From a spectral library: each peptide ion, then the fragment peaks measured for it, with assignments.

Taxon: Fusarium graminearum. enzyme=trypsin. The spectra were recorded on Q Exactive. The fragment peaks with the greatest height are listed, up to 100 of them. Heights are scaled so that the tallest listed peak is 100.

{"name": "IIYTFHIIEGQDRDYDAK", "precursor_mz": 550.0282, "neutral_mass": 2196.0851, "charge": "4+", "peakList": [
  {"mz": 157.133, "intensity": 3},
  {"mz": 175.119, "intensity": 10},
  {"mz": 178.133, "intensity": 4},
  {"mz": 185.129, "intensity": 3},
  {"mz": 185.165, "intensity": 51},
  {"mz": 186.091, "intensity": 4},
  {"mz": 187.145, "intensity": 5},
  {"mz": 187.768, "intensity": 3},
  {"mz": 192.102, "intensity": 13},
  {"mz": 199.181, "intensity": 86, "ion": "a2"},
  {"mz": 200.140, "intensity": 11, "ion": "y2-H2O"},
  {"mz": 201.124, "intensity": 10, "ion": "y2-NH3"},
  {"mz": 210.026, "intensity": 5},
  {"mz": 213.160, "intensity": 52},
  {"mz": 215.140, "intensity": 10},
  {"mz": 218.151, "intensity": 70, "ion": "y2"},
  {"mz": 221.128, "intensity": 8},
  {"mz": 223.156, "intensity": 23},
  {"mz": 227.176, "intensity": 19, "ion": "b2"},
  {"mz": 234.125, "intensity": 5},
  {"mz": 237.124, "intensity": 14},
  {"mz": 247.108, "intensity": 8},
  {"mz": 249.160, "intensity": 14},
  {"mz": 251.151, "intensity": 15},
  {"mz": 256.165, "intensity": 7},
  {"mz": 257.140, "intensity": 13},
  {"mz": 260.198, "intensity": 6},
  {"mz": 265.119, "intensity": 10},
  {"mz": 268.110, "intensity": 7},
  {"mz": 277.157, "intensity": 8},
  {"mz": 285.135, "intensity": 31},
  {"mz": 310.178, "intensity": 5},
  {"mz": 327.379, "intensity": 4},
  {"mz": 331.235, "intensity": 6},
  {"mz": 346.226, "intensity": 5},
  {"mz": 358.157, "intensity": 9},
  {"mz": 359.242, "intensity": 7},
  {"mz": 364.234, "intensity": 7, "ion": "internal HII"},
  {"mz": 368.177, "intensity": 6},
  {"mz": 376.164, "intensity": 8},
  {"mz": 386.143, "intensity": 5},
  {"mz": 386.184, "intensity": 16, "ion": "internal TFH"},
  {"mz": 389.184, "intensity": 13},
  {"mz": 398.220, "intensity": 9, "ion": "internal FHI"},
  {"mz": 402.272, "intensity": 27},
  {"mz": 407.194, "intensity": 12},
  {"mz": 496.242, "intensity": 10, "ion": "y4"},
  {"mz": 499.265, "intensity": 12, "ion": "internal TFHI"},
  {"mz": 506.275, "intensity": 6},
  {"mz": 515.356, "intensity": 14},
  {"mz": 520.589, "intensity": 10, "ion": "y13+++"},
  {"mz": 520.921, "intensity": 11, "ion": "y13+++ M+1"},
  {"mz": 522.251, "intensity": 6},
  {"mz": 532.256, "intensity": 9},
  {"mz": 534.244, "intensity": 6, "ion": "y9++"},
  {"mz": 572.352, "intensity": 14},
  {"mz": 586.396, "intensity": 15},
  {"mz": 598.345, "intensity": 6},
  {"mz": 634.334, "intensity": 9},
  {"mz": 644.320, "intensity": 5},
  {"mz": 651.645, "intensity": 5},
  {"mz": 655.308, "intensity": 29, "ion": "y11++"},
  {"mz": 657.651, "intensity": 9, "ion": "y16+++"},
  {"mz": 662.330, "intensity": 17},
  {"mz": 671.808, "intensity": 22},
  {"mz": 673.402, "intensity": 32},
  {"mz": 711.850, "intensity": 21, "ion": "y12++"},
  {"mz": 745.342, "intensity": 10},
  {"mz": 767.369, "intensity": 8, "ion": "y6"},
  {"mz": 774.449, "intensity": 99},
  {"mz": 775.440, "intensity": 18},
  {"mz": 778.359, "intensity": 6},
  {"mz": 780.382, "intensity": 33, "ion": "y13++"},
  {"mz": 828.397, "intensity": 8},
  {"mz": 850.340, "intensity": 20},
  {"mz": 869.516, "intensity": 7},
  {"mz": 871.471, "intensity": 5},
  {"mz": 877.390, "intensity": 22},
  {"mz": 887.533, "intensity": 100},
  {"mz": 904.439, "intensity": 9, "ion": "y15++"},
  {"mz": 929.465, "intensity": 6},
  {"mz": 940.410, "intensity": 9},
  {"mz": 957.426, "intensity": 7},
  {"mz": 969.431, "intensity": 7},
  {"mz": 979.376, "intensity": 24},
  {"mz": 1000.451, "intensity": 6},
  {"mz": 1011.470, "intensity": 7},
  {"mz": 1028.467, "intensity": 15},
  {"mz": 1067.474, "intensity": 17, "ion": "y9"},
  {"mz": 1092.461, "intensity": 52},
  {"mz": 1163.485, "intensity": 7},
  {"mz": 1196.521, "intensity": 12, "ion": "y10"},
  {"mz": 1197.509, "intensity": 7},
  {"mz": 1205.543, "intensity": 43},
  {"mz": 1309.604, "intensity": 24, "ion": "y11"},
  {"mz": 1342.601, "intensity": 7},
  {"mz": 1343.628, "intensity": 6},
  {"mz": 1414.656, "intensity": 6},
  {"mz": 1422.684, "intensity": 14, "ion": "y12"}
]}
Chance of being right: 99%

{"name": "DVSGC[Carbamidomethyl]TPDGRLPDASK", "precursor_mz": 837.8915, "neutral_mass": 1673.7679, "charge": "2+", "peakList": [
  {"mz": 129.102, "intensity": 9, "ion": "y1-H2O"},
  {"mz": 130.086, "intensity": 8, "ion": "y1-NH3"},
  {"mz": 133.043, "intensity": 6, "ion": "C(cam) immonium"},
  {"mz": 145.061, "intensity": 2, "ion": "internal SG"},
  {"mz": 147.113, "intensity": 15, "ion": "y1"},
  {"mz": 162.088, "intensity": 5},
  {"mz": 169.098, "intensity": 2},
  {"mz": 171.077, "intensity": 3},
  {"mz": 178.053, "intensity": 9},
  {"mz": 187.108, "intensity": 42, "ion": "a2"},
  {"mz": 201.124, "intensity": 4},
  {"mz": 210.025, "intensity": 5},
  {"mz": 214.082, "intensity": 3},
  {"mz": 215.104, "intensity": 24, "ion": "b2"},
  {"mz": 216.135, "intensity": 4, "ion": "y2-H2O"},
  {"mz": 217.119, "intensity": 3, "ion": "y2-NH3"},
  {"mz": 228.098, "intensity": 4},
  {"mz": 234.091, "intensity": 2},
  {"mz": 234.145, "intensity": 19, "ion": "y2"},
  {"mz": 241.999, "intensity": 6},
  {"mz": 254.114, "intensity": 2},
  {"mz": 264.594, "intensity": 2},
  {"mz": 277.095, "intensity": 3},
  {"mz": 284.124, "intensity": 4, "ion": "b3-H2O"},
  {"mz": 297.120, "intensity": 4},
  {"mz": 302.135, "intensity": 5, "ion": "b3"},
  {"mz": 305.091, "intensity": 7, "ion": "internal SGC[Carbamidomethyl]"},
  {"mz": 305.182, "intensity": 28, "ion": "y3"},
  {"mz": 314.133, "intensity": 3, "ion": "internal TPD"},
  {"mz": 314.207, "intensity": 3},
  {"mz": 315.131, "intensity": 14},
  {"mz": 335.193, "intensity": 5},
  {"mz": 341.146, "intensity": 11, "ion": "b4-H2O"},
  {"mz": 359.157, "intensity": 6, "ion": "b4"},
  {"mz": 371.157, "intensity": 3, "ion": "internal TPDG"},
  {"mz": 376.183, "intensity": 8},
  {"mz": 406.141, "intensity": 4, "ion": "internal SGC[Carbamidomethyl]T"},
  {"mz": 409.186, "intensity": 2},
  {"mz": 412.142, "intensity": 2},
  {"mz": 428.180, "intensity": 5},
  {"mz": 491.192, "intensity": 4, "ion": "a5"},
  {"mz": 499.256, "intensity": 4, "ion": "y5-H2O"},
  {"mz": 511.219, "intensity": 7},
  {"mz": 517.263, "intensity": 22, "ion": "y5"},
  {"mz": 519.190, "intensity": 6, "ion": "b5"},
  {"mz": 524.278, "intensity": 4},
  {"mz": 528.280, "intensity": 8, "ion": "y10++"},
  {"mz": 529.224, "intensity": 5},
  {"mz": 539.294, "intensity": 7, "ion": "internal PDGRL"},
  {"mz": 578.803, "intensity": 5, "ion": "y11++"},
  {"mz": 590.302, "intensity": 4},
  {"mz": 602.231, "intensity": 4, "ion": "b6-H2O"},
  {"mz": 620.231, "intensity": 4, "ion": "b6"},
  {"mz": 630.347, "intensity": 6, "ion": "y6"},
  {"mz": 637.358, "intensity": 5},
  {"mz": 642.689, "intensity": 4},
  {"mz": 658.820, "intensity": 8, "ion": "y12++"},
  {"mz": 687.332, "intensity": 19, "ion": "y13++"},
  {"mz": 715.377, "intensity": 5},
  {"mz": 721.841, "intensity": 4, "ion": "y14-H2O++"},
  {"mz": 726.555, "intensity": 3},
  {"mz": 730.846, "intensity": 49, "ion": "y14++"},
  {"mz": 735.789, "intensity": 3},
  {"mz": 748.944, "intensity": 4},
  {"mz": 751.376, "intensity": 9},
  {"mz": 760.364, "intensity": 3},
  {"mz": 771.452, "intensity": 26},
  {"mz": 773.381, "intensity": 10},
  {"mz": 776.477, "intensity": 6},
  {"mz": 780.385, "intensity": 14, "ion": "y15++"},
  {"mz": 783.380, "intensity": 12},
  {"mz": 808.398, "intensity": 4},
  {"mz": 819.465, "intensity": 3},
  {"mz": 822.428, "intensity": 3},
  {"mz": 828.886, "intensity": 7, "ion": "precursor-H2O++"},
  {"mz": 829.384, "intensity": 10, "ion": "precursor-NH3++"},
  {"mz": 843.471, "intensity": 44, "ion": "y8"},
  {"mz": 869.368, "intensity": 4},
  {"mz": 909.445, "intensity": 5},
  {"mz": 927.454, "intensity": 8},
  {"mz": 958.497, "intensity": 8, "ion": "y9"},
  {"mz": 1037.539, "intensity": 11, "ion": "y10-H2O"},
  {"mz": 1038.529, "intensity": 11, "ion": "y10-NH3"},
  {"mz": 1045.435, "intensity": 11, "ion": "b10"},
  {"mz": 1055.324, "intensity": 5},
  {"mz": 1055.550, "intensity": 100, "ion": "y10"},
  {"mz": 1069.477, "intensity": 4},
  {"mz": 1112.556, "intensity": 3},
  {"mz": 1130.533, "intensity": 8, "ion": "a11"},
  {"mz": 1138.594, "intensity": 6, "ion": "y11-H2O"},
  {"mz": 1156.607, "intensity": 28, "ion": "y11"},
  {"mz": 1157.593, "intensity": 9},
  {"mz": 1158.532, "intensity": 8, "ion": "b11"},
  {"mz": 1316.625, "intensity": 7, "ion": "y12"},
  {"mz": 1370.608, "intensity": 29, "ion": "b13"},
  {"mz": 1373.651, "intensity": 13, "ion": "y13"},
  {"mz": 1441.650, "intensity": 13, "ion": "b14"},
  {"mz": 1460.683, "intensity": 14, "ion": "y14"},
  {"mz": 1528.679, "intensity": 9, "ion": "b15"},
  {"mz": 1546.669, "intensity": 5}
]}
Chance of being right: 99%

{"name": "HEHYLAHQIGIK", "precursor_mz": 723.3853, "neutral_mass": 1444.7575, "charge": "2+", "peakList": [
  {"mz": 101.072, "intensity": 7, "ion": "Q immonium"},
  {"mz": 110.072, "intensity": 89, "ion": "H immonium"},
  {"mz": 129.103, "intensity": 16, "ion": "y1-H2O"},
  {"mz": 130.087, "intensity": 9, "ion": "y1-NH3"},
  {"mz": 138.067, "intensity": 3},
  {"mz": 143.118, "intensity": 5},
  {"mz": 147.113, "intensity": 23, "ion": "y1"},
  {"mz": 155.093, "intensity": 3},
  {"mz": 176.083, "intensity": 4},
  {"mz": 194.092, "intensity": 5},
  {"mz": 209.104, "intensity": 3, "ion": "internal AH"},
  {"mz": 221.104, "intensity": 12},
  {"mz": 239.114, "intensity": 39, "ion": "a2"},
  {"mz": 249.099, "intensity": 38, "ion": "b2-H2O"},
  {"mz": 250.083, "intensity": 4},
  {"mz": 260.197, "intensity": 6, "ion": "y2"},
  {"mz": 266.125, "intensity": 8, "ion": "internal HQ"},
  {"mz": 267.109, "intensity": 100, "ion": "b2"},
  {"mz": 273.136, "intensity": 7, "ion": "internal HY-CO"},
  {"mz": 281.162, "intensity": 2},
  {"mz": 299.172, "intensity": 4, "ion": "internal QIG"},
  {"mz": 301.130, "intensity": 12, "ion": "internal HY"},
  {"mz": 317.219, "intensity": 33, "ion": "y3"},
  {"mz": 337.163, "intensity": 5, "ion": "internal AHQ"},
  {"mz": 368.150, "intensity": 9},
  {"mz": 386.158, "intensity": 43, "ion": "b3-H2O"},
  {"mz": 396.205, "intensity": 4},
  {"mz": 404.170, "intensity": 7, "ion": "b3"},
  {"mz": 414.215, "intensity": 5, "ion": "internal HYL"},
  {"mz": 430.173, "intensity": 7, "ion": "internal EHY"},
  {"mz": 430.303, "intensity": 21, "ion": "y4"},
  {"mz": 430.711, "intensity": 7},
  {"mz": 436.233, "intensity": 2, "ion": "internal HQIG"},
  {"mz": 444.711, "intensity": 15, "ion": "b7++"},
  {"mz": 450.251, "intensity": 7, "ion": "internal LAHQ"},
  {"mz": 453.223, "intensity": 20},
  {"mz": 458.169, "intensity": 15},
  {"mz": 460.740, "intensity": 3},
  {"mz": 485.250, "intensity": 7, "ion": "internal HYLA"},
  {"mz": 490.733, "intensity": 3},
  {"mz": 494.743, "intensity": 7},
  {"mz": 499.737, "intensity": 2, "ion": "b8-H2O++"},
  {"mz": 507.271, "intensity": 3},
  {"mz": 508.740, "intensity": 44, "ion": "b8++"},
  {"mz": 525.259, "intensity": 5},
  {"mz": 539.237, "intensity": 5, "ion": "a4"},
  {"mz": 540.353, "intensity": 6},
  {"mz": 541.338, "intensity": 9, "ion": "y5-NH3"},
  {"mz": 543.259, "intensity": 3, "ion": "internal EHYL"},
  {"mz": 549.310, "intensity": 3},
  {"mz": 551.282, "intensity": 7},
  {"mz": 554.278, "intensity": 3},
  {"mz": 558.363, "intensity": 14, "ion": "y5"},
  {"mz": 565.280, "intensity": 8, "ion": "b9++"},
  {"mz": 567.236, "intensity": 9, "ion": "b4"},
  {"mz": 571.256, "intensity": 6},
  {"mz": 576.280, "intensity": 4},
  {"mz": 584.792, "intensity": 3, "ion": "b10-H2O++"},
  {"mz": 590.337, "intensity": 24, "ion": "y10++"},
  {"mz": 593.793, "intensity": 30, "ion": "b10++"},
  {"mz": 613.312, "intensity": 7},
  {"mz": 614.306, "intensity": 3},
  {"mz": 620.355, "intensity": 8},
  {"mz": 622.313, "intensity": 6},
  {"mz": 631.600, "intensity": 3},
  {"mz": 636.339, "intensity": 7},
  {"mz": 645.851, "intensity": 6, "ion": "y11-H2O++"},
  {"mz": 650.338, "intensity": 7, "ion": "b11++"},
  {"mz": 652.325, "intensity": 4, "ion": "a5"},
  {"mz": 654.860, "intensity": 6, "ion": "y11++"},
  {"mz": 680.322, "intensity": 9, "ion": "b5"},
  {"mz": 683.872, "intensity": 4},
  {"mz": 695.423, "intensity": 20, "ion": "y6"},
  {"mz": 705.374, "intensity": 4},
  {"mz": 705.872, "intensity": 7},
  {"mz": 714.385, "intensity": 6, "ion": "precursor-H2O++"},
  {"mz": 726.397, "intensity": 4},
  {"mz": 733.441, "intensity": 5},
  {"mz": 750.371, "intensity": 12},
  {"mz": 751.353, "intensity": 22, "ion": "b6"},
  {"mz": 766.459, "intensity": 26, "ion": "y7"},
  {"mz": 783.418, "intensity": 5},
  {"mz": 860.423, "intensity": 8, "ion": "a7"},
  {"mz": 861.406, "intensity": 3},
  {"mz": 863.453, "intensity": 10},
  {"mz": 879.547, "intensity": 25, "ion": "y8"},
  {"mz": 888.414, "intensity": 19, "ion": "b7"},
  {"mz": 896.502, "intensity": 5},
  {"mz": 905.447, "intensity": 4},
  {"mz": 920.480, "intensity": 8},
  {"mz": 992.495, "intensity": 3},
  {"mz": 1016.468, "intensity": 14, "ion": "b8"},
  {"mz": 1033.566, "intensity": 7},
  {"mz": 1034.552, "intensity": 5},
  {"mz": 1042.608, "intensity": 29, "ion": "y9"},
  {"mz": 1129.547, "intensity": 5, "ion": "b9"},
  {"mz": 1161.646, "intensity": 4},
  {"mz": 1179.668, "intensity": 51, "ion": "y10"},
  {"mz": 1186.572, "intensity": 4, "ion": "b10"},
  {"mz": 1308.702, "intensity": 9, "ion": "y11"}
]}
Chance of being right: 99%